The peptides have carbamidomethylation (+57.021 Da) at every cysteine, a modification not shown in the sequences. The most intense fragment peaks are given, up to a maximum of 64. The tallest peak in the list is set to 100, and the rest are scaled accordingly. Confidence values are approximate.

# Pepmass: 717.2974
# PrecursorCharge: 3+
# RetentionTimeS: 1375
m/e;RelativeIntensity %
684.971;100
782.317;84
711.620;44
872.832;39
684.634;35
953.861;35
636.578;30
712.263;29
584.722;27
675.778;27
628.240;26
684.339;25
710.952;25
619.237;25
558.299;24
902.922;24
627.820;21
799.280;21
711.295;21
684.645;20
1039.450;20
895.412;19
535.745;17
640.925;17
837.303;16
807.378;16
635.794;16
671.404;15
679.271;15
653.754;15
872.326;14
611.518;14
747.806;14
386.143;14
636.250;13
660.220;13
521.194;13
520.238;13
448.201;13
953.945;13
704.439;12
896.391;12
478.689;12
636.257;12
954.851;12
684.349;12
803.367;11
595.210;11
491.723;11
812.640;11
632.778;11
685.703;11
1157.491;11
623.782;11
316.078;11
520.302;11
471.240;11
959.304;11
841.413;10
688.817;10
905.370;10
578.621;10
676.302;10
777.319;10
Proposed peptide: SCS[+79.9663]IDRSPGAGSLGS[+79.9663]PASQR
Certainty: 45%
Close rivals: S[+79.9663]CSIDRSPGAGSLGS[+79.9663]PASQR (30%); SCSIDRS[+79.9663]PGAGSLGS[+79.9663]PASQR (10%)
Positional isomers that this scan does not fully resolve.
Taxon: Homo sapiens
Matched peaks (best match): y8++ (448.20); y10-H3PO4++ (471.24); y9++ (491.72); y10++ (520.24); b11-H3PO4++ (535.75); y5 (558.30); b11++ (584.72); b12-H2O++ (619.24); y13-H2O++ (623.78); b12++ (628.24); y13++ (632.78); b13-H3PO4++ (635.79); b13-H2O++ (675.78); y14++ (676.30); y7-H3PO4 (684.34); prec-H3PO4+++ (684.63); prec-H2O+++ (711.30); prec-NH3+++ (711.62); b15-H3PO4++ (747.81); y7 (782.32); b6 (799.28); y16-NH3++ (803.37); b17-NH3++ (872.33); y8 (895.41); y18-H3PO4++ (902.92); y10 (1039.45); b12-H3PO4 (1157.49)

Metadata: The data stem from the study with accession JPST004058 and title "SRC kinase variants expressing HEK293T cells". The sample comes from Homo sapiens. Lysate digested with EasyPep Mini kit; phosphopeptides enriched with High-Select TiO2 kit; LC-MS/MS. Experimental condition: strain: HEK293T; material: cell lysate; extract: TiO2 phosphopeptide enrichment. Proteins were digested with trypsin.